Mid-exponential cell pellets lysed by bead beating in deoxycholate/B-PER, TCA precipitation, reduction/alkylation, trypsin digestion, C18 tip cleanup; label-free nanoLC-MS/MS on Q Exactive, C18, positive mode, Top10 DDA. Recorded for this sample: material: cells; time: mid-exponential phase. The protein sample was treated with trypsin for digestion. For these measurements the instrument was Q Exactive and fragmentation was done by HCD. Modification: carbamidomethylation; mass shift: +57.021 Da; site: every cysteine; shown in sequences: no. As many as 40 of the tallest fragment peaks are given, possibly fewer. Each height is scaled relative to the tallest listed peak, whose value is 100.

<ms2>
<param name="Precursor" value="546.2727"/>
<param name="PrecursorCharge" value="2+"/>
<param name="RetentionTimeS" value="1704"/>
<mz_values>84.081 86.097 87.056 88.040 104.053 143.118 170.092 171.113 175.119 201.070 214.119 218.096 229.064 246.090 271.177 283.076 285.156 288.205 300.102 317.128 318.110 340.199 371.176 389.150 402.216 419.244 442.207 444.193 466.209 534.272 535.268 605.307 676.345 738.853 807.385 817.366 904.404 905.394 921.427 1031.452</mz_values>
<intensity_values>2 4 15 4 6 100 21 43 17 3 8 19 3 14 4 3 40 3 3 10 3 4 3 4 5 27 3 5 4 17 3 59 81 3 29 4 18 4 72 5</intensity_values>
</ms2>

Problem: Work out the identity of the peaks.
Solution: y1 = 175.119, y2 = 288.205, y3 = 419.244, y4 = 534.272, y5 = 605.307, y6 = 676.345, y7 = 807.385, y8 = 921.427, b2 = 171.113, b3 = 285.156, y2-NH3 = 271.177, y3-NH3 = 402.216, y8-NH3 = 904.404, a2 = 143.118, int(VN) = 214.119, int(NM-CO) = 218.096, int(NM) = 246.090, int(NMA) = 317.128, int(ADM) = 318.110, int(MAAD) = 389.150, Imm-L/I = 86.097, Imm-N = 87.056, Imm-D = 88.040, Imm-M = 104.053

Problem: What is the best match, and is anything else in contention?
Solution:
- AVNMAADMIR	secure